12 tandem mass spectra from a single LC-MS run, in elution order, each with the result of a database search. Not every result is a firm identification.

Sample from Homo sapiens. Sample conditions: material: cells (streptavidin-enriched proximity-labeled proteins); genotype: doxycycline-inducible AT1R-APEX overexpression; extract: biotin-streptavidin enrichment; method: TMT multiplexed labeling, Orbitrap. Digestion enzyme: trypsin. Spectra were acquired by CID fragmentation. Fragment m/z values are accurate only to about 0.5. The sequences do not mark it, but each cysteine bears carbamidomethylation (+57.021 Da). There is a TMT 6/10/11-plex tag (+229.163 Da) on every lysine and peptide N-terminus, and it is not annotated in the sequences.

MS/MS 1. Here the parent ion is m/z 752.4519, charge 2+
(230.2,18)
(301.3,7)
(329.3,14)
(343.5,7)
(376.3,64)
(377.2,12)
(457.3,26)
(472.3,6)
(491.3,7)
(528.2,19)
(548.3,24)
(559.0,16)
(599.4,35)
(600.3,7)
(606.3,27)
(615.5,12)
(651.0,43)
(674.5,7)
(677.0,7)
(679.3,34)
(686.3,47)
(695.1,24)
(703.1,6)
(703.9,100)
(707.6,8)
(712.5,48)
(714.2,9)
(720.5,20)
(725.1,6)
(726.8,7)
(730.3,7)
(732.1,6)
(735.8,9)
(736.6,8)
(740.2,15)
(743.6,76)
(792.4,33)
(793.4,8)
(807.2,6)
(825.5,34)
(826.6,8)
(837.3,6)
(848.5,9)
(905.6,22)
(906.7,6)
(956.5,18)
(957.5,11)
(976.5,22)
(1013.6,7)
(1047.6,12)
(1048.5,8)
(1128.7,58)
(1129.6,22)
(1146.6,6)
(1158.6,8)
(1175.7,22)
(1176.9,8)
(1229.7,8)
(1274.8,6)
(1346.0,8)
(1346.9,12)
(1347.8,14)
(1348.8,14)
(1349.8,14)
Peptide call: VQAAILMGDK
Chance of being right: 99%
Close rivals: none in contention
Backbone bonds with an ion: 9 of 9
Matched peaks: y1 = 376.3, y2 = 491.3, y3 = 548.3, y4 = 679.3, y5 = 792.4, y6 = 905.6, y7 = 976.5, y8 = 1047.6, y9 = 1175.7, b1 = 329.3, b2 = 457.3, b3 = 528.2, b4 = 599.4, b5 = 712.5, b6 = 825.5, b7 = 956.5, b8 = 1013.6, b9 = 1128.7, y9-NH3 = 1158.6, a1 = 301.3, prec-H2O 2+ = 743.6, y1 M+1 = 377.2, b4 M+1 = 600.3, y5 M+1 = 793.4, b6 M+1 = 826.6, y6 M+1 = 906.7, b7 M+1 = 957.5, y8 M+1 = 1048.5, b9 M+1 = 1129.6, y9 M+1 = 1176.9

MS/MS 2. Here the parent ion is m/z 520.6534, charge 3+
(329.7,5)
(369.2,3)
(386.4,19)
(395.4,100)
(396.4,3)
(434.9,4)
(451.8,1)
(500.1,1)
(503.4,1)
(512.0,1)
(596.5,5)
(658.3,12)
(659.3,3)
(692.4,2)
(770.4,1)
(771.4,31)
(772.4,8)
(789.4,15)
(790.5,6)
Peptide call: AASGAAIPPLIPPR
Chance of being right: 90%
Close rivals: none in contention
Backbone bonds with an ion: 4 of 13; Protein match: Insulin receptor substrate 4 (IRS4, O14654); Organism: Homo sapiens
Matched peaks: y3 = 369.2, y6 = 692.4, y7 = 789.4, y7 2+ = 395.4, b6 = 658.3, b6 2+ = 329.7, b7 = 771.4, b7 2+ = 386.4, b8 2+ = 434.9, b11 2+ = 596.5, b6 M+1 = 659.3, b7 M+1 = 772.4, y7 M+1 = 790.5

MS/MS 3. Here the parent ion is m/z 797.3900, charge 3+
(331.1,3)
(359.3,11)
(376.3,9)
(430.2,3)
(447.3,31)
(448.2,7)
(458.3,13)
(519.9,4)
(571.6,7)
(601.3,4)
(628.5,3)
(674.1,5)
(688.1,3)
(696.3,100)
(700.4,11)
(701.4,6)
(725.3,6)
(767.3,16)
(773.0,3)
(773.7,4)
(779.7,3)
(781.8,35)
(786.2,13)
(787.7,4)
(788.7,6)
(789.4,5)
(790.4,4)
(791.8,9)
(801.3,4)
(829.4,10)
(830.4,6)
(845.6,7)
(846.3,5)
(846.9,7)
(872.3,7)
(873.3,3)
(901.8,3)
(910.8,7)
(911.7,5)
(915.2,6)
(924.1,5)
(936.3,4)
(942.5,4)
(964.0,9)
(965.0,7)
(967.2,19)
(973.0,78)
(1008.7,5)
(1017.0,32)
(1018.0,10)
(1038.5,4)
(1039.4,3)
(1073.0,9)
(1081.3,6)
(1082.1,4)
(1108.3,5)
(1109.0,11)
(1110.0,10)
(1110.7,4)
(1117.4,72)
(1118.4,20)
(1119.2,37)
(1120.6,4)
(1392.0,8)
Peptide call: EVLEEISCYPENNDAK with a sodium ion in place of a proton (+21.982 Da) (unlocalised)
Chance of being right: 90%
Close rivals: none in contention
Protein match: Peripheral plasma membrane protein CASK (CASK, O14936); Organism: Homo sapiens
Matched peaks: y1 = 376.3, y2 = 447.3, y7 = 1038.5, y7 2+ = 519.9, y8 2+ = 601.3, y11 2+ = 781.8, y14 2+ = 967.2, y15 2+ = 1017.0, b2 = 458.3, b3 = 571.6, b4 = 700.4, b5 = 829.4, b6 = 942.5, b12 2+ = 846.9, a1 = 331.1, b1 or y1-NH3 = 359.3, prec-H2O 3+ = 791.8, y2 M+1 = 448.2, b4 M+1 = 701.4, b5 M+1 = 830.4, y7 M+1 = 1039.4

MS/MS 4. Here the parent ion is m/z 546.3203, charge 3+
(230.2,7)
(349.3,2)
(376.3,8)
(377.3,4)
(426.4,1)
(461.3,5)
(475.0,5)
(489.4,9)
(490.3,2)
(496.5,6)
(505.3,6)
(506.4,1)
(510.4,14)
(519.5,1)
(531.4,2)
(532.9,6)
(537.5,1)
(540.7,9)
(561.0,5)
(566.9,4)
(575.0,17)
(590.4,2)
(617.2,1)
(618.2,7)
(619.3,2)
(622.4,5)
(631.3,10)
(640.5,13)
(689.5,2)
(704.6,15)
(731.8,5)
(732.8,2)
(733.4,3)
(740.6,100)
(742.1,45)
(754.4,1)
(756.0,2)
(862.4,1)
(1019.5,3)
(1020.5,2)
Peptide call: FQIPPNAELK, carrying a sodium ion in place of a proton (+21.982 Da) at an undetermined site
Chance of being right: 90%
Close rivals: none in contention
Protein match: Peptidyl-prolyl cis-trans isomerase FKBP4 (FKBP4, Q02790); Organism: Homo sapiens
Matched peaks: y1 = 376.3, y2 = 489.4, y3 = 640.5, y7 = 1019.5, y7 2+ = 510.4, y8 2+ = 566.9, b1 = 377.3, b2 = 505.3, b3 = 618.2, b8 2+ = 575.0, b9 2+ or y9 2+ = 631.3, prec-H2O 3+ = 540.7, y2 M+1 = 490.3, b2 M+1 = 506.4, b3 M+1 = 619.3, y7 M+1 = 1020.5

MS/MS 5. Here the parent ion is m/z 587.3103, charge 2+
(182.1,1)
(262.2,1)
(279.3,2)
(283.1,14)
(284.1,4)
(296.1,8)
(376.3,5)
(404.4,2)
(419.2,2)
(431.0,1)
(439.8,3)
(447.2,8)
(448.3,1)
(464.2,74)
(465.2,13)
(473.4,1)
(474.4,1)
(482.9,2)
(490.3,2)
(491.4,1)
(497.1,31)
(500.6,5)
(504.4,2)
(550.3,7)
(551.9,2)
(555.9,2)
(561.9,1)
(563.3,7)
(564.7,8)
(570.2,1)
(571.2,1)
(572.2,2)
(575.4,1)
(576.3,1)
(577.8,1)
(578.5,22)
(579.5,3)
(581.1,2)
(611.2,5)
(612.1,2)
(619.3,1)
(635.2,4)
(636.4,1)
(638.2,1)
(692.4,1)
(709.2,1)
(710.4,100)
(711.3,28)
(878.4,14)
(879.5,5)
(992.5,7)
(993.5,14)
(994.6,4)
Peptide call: YGLFPANY
Chance of being right: 95%
Close rivals: none in contention
Backbone bonds with an ion: 4 of 7; Protein match: Src substrate cortactin (CTTN, Q14247); Organism: Homo sapiens
Matched peaks: y2 = 296.1, y4 = 464.2, y5 = 611.2, b3 = 563.3, b4 = 710.4, b6 = 878.4, b7 = 992.5, y4-NH3 = 447.2, prec-H2O 2+ = 578.5, y4-NH3 M+1 = 448.3, y4 M+1 = 465.2, y5 M+1 = 612.1, b4 M+1 = 711.3, b6 M+1 = 879.5

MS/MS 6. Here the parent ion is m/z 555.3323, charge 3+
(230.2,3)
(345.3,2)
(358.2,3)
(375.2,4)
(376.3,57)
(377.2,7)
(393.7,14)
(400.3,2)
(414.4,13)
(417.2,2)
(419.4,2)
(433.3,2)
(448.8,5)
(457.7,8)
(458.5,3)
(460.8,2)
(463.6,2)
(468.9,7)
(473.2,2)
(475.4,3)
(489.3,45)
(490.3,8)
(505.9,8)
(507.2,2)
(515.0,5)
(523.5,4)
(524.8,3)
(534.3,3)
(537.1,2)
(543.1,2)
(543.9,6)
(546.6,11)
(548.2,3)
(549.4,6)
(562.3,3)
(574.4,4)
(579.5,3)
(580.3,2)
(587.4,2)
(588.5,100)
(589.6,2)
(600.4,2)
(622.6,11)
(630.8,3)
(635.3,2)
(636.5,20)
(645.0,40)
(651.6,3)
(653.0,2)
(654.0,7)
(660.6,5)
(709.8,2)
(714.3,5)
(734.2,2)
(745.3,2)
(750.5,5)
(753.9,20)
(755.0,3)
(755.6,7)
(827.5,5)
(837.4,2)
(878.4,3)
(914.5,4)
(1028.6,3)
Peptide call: QLENLSNFIK
Chance of being right: 99%
Close rivals: none in contention
Backbone bonds with an ion: 7 of 9; Protein match: Calponin-2 (CNN2, Q99439); Organism: Homo sapiens
Matched peaks: y1 = 376.3, y2 = 489.3, y3 = 636.5, y4 = 750.5, y5 = 837.4, y5 2+ = 419.4, y9 2+ = 654.0, b3 = 600.4, b5 = 827.5, b5 2+ = 414.4, b6 = 914.5, b6 2+ = 457.7, b7 = 1028.6, b8 2+ = 588.5, b9 2+ = 645.0, b7-H2O 2+ = 505.9, y1 M+1 = 377.2, y2 M+1 = 490.3

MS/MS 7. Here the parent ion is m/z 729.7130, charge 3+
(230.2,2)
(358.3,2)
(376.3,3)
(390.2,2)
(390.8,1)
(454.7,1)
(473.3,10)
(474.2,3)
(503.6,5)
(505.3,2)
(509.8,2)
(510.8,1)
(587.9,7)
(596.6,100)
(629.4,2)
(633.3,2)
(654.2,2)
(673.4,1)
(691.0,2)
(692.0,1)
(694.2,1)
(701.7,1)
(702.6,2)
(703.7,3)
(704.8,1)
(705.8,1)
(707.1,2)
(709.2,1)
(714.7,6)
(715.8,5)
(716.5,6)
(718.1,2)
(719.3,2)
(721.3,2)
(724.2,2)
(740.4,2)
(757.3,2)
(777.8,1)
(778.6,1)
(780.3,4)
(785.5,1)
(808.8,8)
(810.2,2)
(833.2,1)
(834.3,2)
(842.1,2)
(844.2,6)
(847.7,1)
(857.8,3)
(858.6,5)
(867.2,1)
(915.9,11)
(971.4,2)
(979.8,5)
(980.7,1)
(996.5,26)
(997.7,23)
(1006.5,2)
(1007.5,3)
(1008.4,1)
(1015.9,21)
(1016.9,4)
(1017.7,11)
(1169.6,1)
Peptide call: QFQFTDWPEQGVPK + a sodium ion in place of a proton (+21.982 Da) (site open)
Chance of being right: 90%
Close rivals: none in contention
Matched peaks: y1 = 376.3, y2 = 473.3, y5 = 757.3, y7 2+ = 503.6, y8 2+ = 596.6, y12 2+ = 842.1, y13 2+ = 915.9, b2 = 505.3, b6 = 996.5, b12 2+ = 857.8, y2 M+1 = 474.2

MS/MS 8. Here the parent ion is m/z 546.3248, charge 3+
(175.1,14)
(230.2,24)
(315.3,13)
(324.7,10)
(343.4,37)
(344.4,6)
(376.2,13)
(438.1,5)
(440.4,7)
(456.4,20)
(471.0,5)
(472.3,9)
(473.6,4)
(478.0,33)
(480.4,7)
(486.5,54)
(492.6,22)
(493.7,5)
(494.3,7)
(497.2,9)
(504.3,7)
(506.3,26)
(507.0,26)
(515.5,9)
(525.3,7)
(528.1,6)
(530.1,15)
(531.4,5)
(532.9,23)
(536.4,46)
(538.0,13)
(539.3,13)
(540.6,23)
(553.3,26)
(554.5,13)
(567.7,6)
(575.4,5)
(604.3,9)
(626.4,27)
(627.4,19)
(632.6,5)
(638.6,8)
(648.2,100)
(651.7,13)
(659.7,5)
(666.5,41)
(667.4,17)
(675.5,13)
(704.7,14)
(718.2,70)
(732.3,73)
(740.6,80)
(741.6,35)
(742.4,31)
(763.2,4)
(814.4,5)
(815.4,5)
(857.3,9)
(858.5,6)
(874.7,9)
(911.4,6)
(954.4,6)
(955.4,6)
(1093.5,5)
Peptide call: LPLLPPESPGPLR plus a sodium ion in place of a proton (+21.982 Da), site not determined
Chance of being right: 90%
Close rivals: none in contention
Protein match: Protein scribble homolog (SCRIB, Q14160); Organism: Homo sapiens
Matched peaks: y1 = 175.1, y5 = 539.3, y6 = 626.4, y9 2+ = 486.5, y12 2+ = 648.2, b1 = 343.4, b2 = 440.4, b3 = 553.3, b4 = 666.5, b7 2+ = 506.3, b11 2+ = 675.5, b12 2+ = 732.3, b7-H2O 2+ = 497.2, a1 = 315.3, a3 = 525.3, prec-H2O 3+ = 540.6, b4 M+1 = 667.4

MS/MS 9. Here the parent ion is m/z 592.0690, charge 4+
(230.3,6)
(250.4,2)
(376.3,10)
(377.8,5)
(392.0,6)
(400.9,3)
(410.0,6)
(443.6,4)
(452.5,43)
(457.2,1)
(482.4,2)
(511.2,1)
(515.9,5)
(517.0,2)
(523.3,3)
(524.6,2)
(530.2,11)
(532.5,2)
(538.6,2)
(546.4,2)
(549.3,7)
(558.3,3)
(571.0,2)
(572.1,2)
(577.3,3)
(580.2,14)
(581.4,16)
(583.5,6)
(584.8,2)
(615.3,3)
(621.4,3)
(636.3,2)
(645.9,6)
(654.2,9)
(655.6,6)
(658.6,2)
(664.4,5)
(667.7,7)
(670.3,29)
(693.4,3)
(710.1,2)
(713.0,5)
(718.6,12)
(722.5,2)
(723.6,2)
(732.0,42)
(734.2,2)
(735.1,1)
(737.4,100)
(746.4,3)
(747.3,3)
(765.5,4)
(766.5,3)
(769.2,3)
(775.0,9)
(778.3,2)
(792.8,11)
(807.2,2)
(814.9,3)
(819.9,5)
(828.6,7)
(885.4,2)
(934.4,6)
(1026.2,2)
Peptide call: no confident match

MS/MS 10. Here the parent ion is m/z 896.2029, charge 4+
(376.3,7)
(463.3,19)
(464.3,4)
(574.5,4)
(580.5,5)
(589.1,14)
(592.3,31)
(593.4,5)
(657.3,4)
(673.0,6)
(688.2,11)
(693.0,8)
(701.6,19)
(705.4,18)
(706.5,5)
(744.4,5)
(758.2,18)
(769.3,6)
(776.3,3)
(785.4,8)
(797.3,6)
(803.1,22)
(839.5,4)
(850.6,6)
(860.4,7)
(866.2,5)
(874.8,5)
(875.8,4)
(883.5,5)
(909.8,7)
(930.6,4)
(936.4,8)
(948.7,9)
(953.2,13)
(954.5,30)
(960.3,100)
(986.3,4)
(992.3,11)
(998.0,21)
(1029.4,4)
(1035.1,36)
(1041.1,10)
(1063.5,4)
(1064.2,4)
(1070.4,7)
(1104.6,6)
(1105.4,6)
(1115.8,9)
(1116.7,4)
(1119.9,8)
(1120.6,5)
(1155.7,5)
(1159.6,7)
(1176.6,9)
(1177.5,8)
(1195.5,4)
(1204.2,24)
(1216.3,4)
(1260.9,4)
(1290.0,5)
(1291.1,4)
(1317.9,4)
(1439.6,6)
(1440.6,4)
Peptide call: VITNQYNNPAGLYSSENISNFNNALESK plus a sodium ion in place of a proton (+21.982 Da), site not determined
Chance of being right: 90%
Close rivals: none in contention
Protein match: PDZ and LIM domain protein 1 (PDLIM1, O00151); Organism: Homo sapiens
Matched peaks: y1 = 376.3, y2 = 463.3, y3 = 592.3, y4 = 705.4, y15 2+ = 953.2, y18 2+ = 1119.9, b4 = 657.3, b5 = 785.4, b6 = 948.7, b8 = 1176.6, b11 2+ = 701.6, b18 2+ = 1115.8, b6-H2O = 930.6, y2 M+1 = 464.3, y3 M+1 = 593.4, y4 M+1 = 706.5, b8 M+1 = 1177.5

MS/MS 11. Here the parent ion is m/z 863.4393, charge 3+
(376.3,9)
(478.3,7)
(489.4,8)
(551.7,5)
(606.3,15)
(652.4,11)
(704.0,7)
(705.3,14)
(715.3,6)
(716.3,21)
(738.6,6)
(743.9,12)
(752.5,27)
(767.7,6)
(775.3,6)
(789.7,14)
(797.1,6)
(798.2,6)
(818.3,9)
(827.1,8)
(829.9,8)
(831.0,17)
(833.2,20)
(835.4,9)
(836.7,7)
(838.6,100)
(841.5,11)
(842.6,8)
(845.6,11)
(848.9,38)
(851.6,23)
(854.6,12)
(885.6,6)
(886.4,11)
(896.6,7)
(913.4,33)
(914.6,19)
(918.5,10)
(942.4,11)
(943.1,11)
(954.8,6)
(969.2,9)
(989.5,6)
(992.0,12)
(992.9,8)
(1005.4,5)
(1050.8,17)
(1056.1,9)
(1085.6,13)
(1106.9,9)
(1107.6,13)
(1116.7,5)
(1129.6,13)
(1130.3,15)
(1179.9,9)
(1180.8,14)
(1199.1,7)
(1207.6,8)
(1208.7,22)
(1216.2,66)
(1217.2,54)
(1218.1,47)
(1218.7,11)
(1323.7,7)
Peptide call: unassigned

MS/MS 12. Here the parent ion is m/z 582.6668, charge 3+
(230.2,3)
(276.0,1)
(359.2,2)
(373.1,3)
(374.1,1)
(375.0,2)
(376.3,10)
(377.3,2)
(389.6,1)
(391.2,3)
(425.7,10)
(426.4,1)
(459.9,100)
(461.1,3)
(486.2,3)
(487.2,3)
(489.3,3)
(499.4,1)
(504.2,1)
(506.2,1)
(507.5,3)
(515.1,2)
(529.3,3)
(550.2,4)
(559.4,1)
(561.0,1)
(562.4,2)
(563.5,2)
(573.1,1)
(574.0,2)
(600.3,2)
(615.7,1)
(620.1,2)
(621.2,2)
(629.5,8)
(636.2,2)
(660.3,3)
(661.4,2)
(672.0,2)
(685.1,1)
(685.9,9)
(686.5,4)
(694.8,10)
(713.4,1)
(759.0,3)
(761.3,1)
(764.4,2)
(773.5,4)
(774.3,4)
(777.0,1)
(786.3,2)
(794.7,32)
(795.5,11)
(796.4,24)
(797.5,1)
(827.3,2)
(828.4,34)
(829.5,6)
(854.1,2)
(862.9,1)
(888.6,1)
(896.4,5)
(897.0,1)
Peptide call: EQLIDYLMLK plus a sodium ion in place of a proton (+21.982 Da), site not determined
Chance of being right: 40%
Close rivals: anything else, 60%
Matched peaks: y1 = 376.3, y2 = 489.3, y5 = 896.4, y7 2+ = 574.0, y9 2+ = 694.8, b5 2+ = 425.7, b8 2+ = 629.5, y1 M+1 = 377.3